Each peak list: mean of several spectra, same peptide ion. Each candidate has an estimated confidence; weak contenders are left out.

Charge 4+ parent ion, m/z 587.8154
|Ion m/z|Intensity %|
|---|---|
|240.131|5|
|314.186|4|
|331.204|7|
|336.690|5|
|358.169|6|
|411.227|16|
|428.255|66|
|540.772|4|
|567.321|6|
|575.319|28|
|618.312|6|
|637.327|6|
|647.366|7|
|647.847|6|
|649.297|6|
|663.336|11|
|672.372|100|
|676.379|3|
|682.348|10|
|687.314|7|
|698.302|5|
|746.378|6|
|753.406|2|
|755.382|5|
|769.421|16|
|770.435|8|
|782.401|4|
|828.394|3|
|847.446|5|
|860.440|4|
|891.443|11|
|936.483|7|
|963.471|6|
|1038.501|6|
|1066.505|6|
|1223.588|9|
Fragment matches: 240.131 -> b3-H2O; 331.204 -> y3; 336.690 -> y6++; 358.169 -> internal SGVN; 411.227 -> y4-NH3; 428.255 -> y4; 540.772 -> b10++; 575.319 -> y5; 618.312 -> b6; 663.336 -> internal PHVISE; 672.372 -> y6; 746.378 -> b14-NH3++; 769.421 -> y7; 770.435 -> y7 isotope
Match: ISGVNFDLPHVISEAPPFPGVR (probable)
Modifications: none
Explained intensity: 69%
From protein: Caffeic acid 3-O-methyltransferase (COMT, Q06509)
Position in protein: 226-247
Order taken from the database: I1-F6, D7-H10, V11-A15, G20-R22

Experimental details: Organism of origin: Zea mays. The technique used to fragment the peptides was CID.